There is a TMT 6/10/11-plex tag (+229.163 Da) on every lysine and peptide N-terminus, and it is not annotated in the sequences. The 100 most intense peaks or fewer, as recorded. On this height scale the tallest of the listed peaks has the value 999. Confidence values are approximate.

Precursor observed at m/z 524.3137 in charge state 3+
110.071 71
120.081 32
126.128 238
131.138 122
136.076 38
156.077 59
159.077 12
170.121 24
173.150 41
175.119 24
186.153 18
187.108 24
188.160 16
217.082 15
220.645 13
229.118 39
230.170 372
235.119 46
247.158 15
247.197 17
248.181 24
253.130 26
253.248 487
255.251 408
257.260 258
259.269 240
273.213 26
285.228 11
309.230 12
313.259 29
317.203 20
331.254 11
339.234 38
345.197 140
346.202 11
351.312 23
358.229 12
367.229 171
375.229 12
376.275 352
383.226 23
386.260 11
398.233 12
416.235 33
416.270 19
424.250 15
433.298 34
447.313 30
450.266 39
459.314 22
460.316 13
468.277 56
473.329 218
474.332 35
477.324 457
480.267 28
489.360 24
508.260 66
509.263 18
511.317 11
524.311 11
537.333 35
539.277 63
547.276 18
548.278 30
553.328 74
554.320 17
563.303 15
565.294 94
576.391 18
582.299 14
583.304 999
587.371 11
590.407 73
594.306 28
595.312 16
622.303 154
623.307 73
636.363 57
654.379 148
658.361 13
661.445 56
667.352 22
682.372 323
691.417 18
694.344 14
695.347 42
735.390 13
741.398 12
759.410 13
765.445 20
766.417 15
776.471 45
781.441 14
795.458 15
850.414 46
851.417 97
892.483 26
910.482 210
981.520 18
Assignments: y1 +K 376.275, y2 +T 477.324, y3 +I 590.407, y4 +A 661.445, y5 +D 776.471, b1 +H 367.229, b2 +T 468.277, b3 +D 583.304, b4 +V 682.372, b5 +L 795.458, b5^2+ 398.233, b6 +D 910.482, b7 +A 981.520, y2-H2O 459.314, b2-H2O 450.266, b3-H2O 565.294, a1 339.234, a4 654.379, prec^3+ 524.311, internal-TD 217.082, internal-LD 229.118, imm. H 110.071, intact tag 230.170, tag reporter 126.128, tag reporter 131.138, y2-H2O isotope 460.316
Best candidate: HTDVLDAITK
Conf.: 0.99
Other candidates: none
PTMs: only the fixed ones | Error: +3.9 ppm | Intensity explained: 52% | Cleavages seen: 9 of 9 | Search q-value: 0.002 | Protein: phosphoenolpyruvate carboxylase (KIW84_044165, A0A9D5ASN8) | Location: 501-510 | Observed mass: 1569.919 Da | Order not fixed by the main ion series: none
Looks chimeric with: DYNIDMNPK (3+), giving y2 473.329, b2 508.260, y3 587.371, b3 622.303, b4 735.390, b5 850.414

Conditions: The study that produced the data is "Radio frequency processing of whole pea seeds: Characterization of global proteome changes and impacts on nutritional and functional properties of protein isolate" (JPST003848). The sample under study is from Lathyrus oleraceus subsp. oleraceus. Recorded for this sample: material: seed protein isolate. The peptides result from digestion with trypsin. Run on Q Exactive.